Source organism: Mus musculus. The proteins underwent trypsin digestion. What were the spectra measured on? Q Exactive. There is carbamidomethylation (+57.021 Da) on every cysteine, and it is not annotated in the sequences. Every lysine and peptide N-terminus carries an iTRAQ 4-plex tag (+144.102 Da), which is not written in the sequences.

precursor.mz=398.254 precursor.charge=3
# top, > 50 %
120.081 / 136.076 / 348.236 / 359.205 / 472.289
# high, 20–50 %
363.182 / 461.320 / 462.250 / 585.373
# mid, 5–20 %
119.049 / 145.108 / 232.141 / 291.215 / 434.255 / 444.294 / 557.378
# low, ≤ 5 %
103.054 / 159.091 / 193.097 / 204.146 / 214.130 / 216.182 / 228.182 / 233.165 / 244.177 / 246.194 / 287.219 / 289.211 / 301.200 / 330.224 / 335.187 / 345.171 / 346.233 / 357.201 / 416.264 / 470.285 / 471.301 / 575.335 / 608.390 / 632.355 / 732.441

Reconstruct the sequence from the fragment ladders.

The precursor appears at m/z 398.254 with charge 3+; its neutral mass is 1191.740 Da.

Stepping through the y ions from the C-terminus, beginning from water plus a proton (19.018):
y1 291.215: +272.197 = K(+144.10)
y2 348.236: +57.021 = G
y3 461.320: +113.084 = L/I
y4 608.390: +147.070 = F
End of the y ladder to MH+: 584.36 = an unresolved gap

The b ladder begins at 1.007 (a proton) and is read from the N-terminus:
b1 244.177: +243.170 = V with the terminal +144.10
b2 359.205: +115.028 = D
b3 472.289: +113.084 = L/I
b4 585.373: +113.084 = L/I
b5 732.441: +147.068 = F
Last b ion to whole peptide (MH+, less water): 442.30 = an unresolved gap

Peptide: VDLLFLGK | calculated mass: 1191.747 Da. These steps cannot tell L from I.

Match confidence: 99%
Assigned peaks: 291.22: y1 | 348.24: y2 | 461.32: y3 | 608.39: y4 | 244.18: b1 | 359.21: b2 | 472.29: b3 | 585.37: b4 | 732.44: b5 | 330.22: y2-H2O | 216.18: a1 | 444.29: a3 | 557.38: a4 | 120.08: imm. F | 145.11: intact tag